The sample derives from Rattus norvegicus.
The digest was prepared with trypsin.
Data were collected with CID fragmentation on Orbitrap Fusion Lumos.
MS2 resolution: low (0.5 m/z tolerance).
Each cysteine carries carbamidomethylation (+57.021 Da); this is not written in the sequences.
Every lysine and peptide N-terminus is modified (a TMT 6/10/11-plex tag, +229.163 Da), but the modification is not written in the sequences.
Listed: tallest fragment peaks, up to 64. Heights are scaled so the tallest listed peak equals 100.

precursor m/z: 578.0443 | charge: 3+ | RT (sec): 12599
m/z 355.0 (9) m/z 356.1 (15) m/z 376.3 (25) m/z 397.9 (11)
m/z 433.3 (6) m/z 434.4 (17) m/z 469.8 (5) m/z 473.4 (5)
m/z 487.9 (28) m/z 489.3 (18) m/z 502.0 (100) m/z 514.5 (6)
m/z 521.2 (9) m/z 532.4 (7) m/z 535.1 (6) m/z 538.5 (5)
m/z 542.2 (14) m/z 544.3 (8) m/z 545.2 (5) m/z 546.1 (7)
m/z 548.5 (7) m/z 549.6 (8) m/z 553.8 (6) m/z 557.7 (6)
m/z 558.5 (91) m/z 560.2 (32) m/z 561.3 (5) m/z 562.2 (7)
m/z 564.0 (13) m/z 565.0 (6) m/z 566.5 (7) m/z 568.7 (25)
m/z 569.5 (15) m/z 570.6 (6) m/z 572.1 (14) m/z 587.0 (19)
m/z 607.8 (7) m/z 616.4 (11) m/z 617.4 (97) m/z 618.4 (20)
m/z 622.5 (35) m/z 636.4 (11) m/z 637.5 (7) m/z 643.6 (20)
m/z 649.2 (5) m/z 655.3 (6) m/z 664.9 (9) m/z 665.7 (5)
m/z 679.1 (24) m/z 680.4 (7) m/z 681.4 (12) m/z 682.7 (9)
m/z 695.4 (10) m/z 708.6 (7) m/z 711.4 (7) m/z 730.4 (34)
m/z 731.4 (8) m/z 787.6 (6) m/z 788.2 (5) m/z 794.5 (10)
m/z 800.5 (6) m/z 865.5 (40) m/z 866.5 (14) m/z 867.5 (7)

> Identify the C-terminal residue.
K, that is, lysine.

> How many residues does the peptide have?
Residue count: 12.

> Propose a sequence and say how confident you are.
LPQILAHLGALK
Chance of being right: 99%

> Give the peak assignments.
376.3 (y1), 433.3 (b6++), 434.4 (y6++), 469.8 (y7++), 489.3 (y2), 502.0 (b7++), 558.5 (b8++), 560.2 (y3), 561.3 (y3 13C), 572.1 (parent-H2O+++), 587.0 (b9++), 617.4 (y4), 618.4 (y4 13C), 622.5 (b10++), 679.1 (b11++), 681.4 (b4), 695.4 (y11++), 730.4 (y5), 731.4 (y5 13C), 794.5 (b5), 865.5 (b6), 866.5 (b6 13C)